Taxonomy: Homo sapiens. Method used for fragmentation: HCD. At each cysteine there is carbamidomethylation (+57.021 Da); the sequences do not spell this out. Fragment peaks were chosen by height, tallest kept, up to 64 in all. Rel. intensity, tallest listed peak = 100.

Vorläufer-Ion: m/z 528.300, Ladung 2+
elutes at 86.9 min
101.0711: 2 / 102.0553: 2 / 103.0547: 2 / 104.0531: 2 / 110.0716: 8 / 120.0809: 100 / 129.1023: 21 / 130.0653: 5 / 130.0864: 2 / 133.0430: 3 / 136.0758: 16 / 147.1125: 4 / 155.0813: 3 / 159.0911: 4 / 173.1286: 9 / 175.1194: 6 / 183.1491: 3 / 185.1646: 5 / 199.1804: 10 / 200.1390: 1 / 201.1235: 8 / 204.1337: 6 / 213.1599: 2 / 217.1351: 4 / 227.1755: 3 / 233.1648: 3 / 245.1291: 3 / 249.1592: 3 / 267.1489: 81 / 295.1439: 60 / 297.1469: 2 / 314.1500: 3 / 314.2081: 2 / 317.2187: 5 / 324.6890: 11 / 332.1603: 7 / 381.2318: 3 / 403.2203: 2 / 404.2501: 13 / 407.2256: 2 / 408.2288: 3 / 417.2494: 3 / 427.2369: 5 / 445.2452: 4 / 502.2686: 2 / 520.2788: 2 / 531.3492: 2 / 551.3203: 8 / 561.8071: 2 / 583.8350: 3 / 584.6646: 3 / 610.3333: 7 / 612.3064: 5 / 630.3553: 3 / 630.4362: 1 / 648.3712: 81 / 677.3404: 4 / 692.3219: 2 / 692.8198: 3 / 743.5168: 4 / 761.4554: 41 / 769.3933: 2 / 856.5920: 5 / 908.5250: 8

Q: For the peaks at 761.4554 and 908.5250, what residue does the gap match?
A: The residue matching the gap of 147.0696 is phenylalanine (F), residue mass 147.0684.

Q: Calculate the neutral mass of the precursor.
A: Neutral mass: 1054.585 Da; formula: (m/z − 1.00728) × 2.

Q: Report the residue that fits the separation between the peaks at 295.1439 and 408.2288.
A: The two peaks differ by 113.0849; this matches leucine or isoleucine (L/I), residue mass 113.0841.

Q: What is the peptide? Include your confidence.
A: FFLPFSLGK (prob. 0.99)

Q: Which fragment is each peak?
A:
m/z 120.0809: imm(F)
m/z 129.1023: y(1)-H2O
m/z 130.0864: y(1)-NH3
m/z 147.1125: y(1)
m/z 173.1286: SL-CO internal
m/z 201.1235: SL internal
m/z 204.1337: y(2)
m/z 217.1351: PF-CO internal
m/z 245.1291: PF internal
m/z 267.1489: a(2)
m/z 295.1439: b(2)
m/z 314.1500: PFS-H2O internal
m/z 317.2187: y(3)
m/z 324.6890: y(6)++
m/z 332.1603: PFS internal
m/z 381.2318: y(7)++
m/z 404.2501: y(4)
m/z 408.2288: b(3)
m/z 445.2452: LPFS internal
m/z 502.2686: PFSLG internal
m/z 551.3203: y(5)
m/z 630.3553: y(6)-H2O
m/z 648.3712: y(6)
m/z 761.4554: y(7)
m/z 908.5250: y(8)

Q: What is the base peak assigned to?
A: m/z 120.0809 is identified as imm(F), representing the immonium ion of phenylalanine.

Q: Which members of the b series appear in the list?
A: b2 and b3.

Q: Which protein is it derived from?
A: X-ray repair cross-complementing protein 5 (XRCC5, P13010), residues 163 to 171.

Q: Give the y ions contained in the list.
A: y1, y2, y3, y4, y5, y6, y7 and y8.